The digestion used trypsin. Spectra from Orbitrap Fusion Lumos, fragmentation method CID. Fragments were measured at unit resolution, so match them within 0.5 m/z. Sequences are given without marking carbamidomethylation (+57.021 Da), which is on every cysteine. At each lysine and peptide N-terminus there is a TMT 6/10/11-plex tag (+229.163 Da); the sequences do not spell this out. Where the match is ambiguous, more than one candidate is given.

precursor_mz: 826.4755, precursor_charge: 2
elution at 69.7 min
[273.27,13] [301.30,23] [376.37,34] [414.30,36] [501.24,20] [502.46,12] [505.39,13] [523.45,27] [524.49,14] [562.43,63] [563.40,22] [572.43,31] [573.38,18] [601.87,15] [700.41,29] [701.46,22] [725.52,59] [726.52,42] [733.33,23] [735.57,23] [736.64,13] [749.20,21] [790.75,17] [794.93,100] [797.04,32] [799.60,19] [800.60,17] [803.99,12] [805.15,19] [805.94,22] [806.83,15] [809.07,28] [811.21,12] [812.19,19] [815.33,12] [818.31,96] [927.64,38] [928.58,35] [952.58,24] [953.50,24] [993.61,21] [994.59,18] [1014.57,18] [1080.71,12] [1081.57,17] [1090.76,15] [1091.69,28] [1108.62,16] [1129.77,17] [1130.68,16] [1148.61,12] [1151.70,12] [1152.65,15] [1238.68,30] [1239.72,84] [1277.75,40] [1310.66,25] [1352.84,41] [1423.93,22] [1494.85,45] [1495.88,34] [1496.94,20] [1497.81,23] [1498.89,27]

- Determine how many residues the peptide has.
  11 residues long.

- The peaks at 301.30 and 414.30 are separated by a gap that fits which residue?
  A residue mass of 113.08, that of leucine or isoleucine (L/I), matches the observed gap of 113.00.

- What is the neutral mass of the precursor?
  Multiplying (m/z − 1.00728) by 2 gives a neutral mass of 1650.936 Da.

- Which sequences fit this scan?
  AISAQQVYGEK
Confidence in the match: confident

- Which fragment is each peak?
  y1 +K (376.37) | y2 +E (505.39) | y3 +G (562.43) | y4 +Y (725.52) | y6 +QV (952.58) | y7 +Q (1080.71) | y8 +A (1151.70) | y9 +S (1238.68) | b1 +A (301.30) | b2 +I (414.30) | b4 +SA (572.43) | b5 +Q (700.41) | b7 +QV (927.64) | b8 +Y (1090.76) | b9-H2O (1129.77) | a1 (273.27) | y3 M+1 (563.40)

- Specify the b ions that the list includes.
  b1, b2, b4, b5, b7 and b8.

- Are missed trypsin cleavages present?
  There are none.

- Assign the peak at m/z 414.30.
  The signal at m/z 414.30 is annotated b2: the first 2 residues (AI), charge 1+.

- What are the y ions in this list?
  y1, y2, y3, y4, y6, y7, y8 and y9.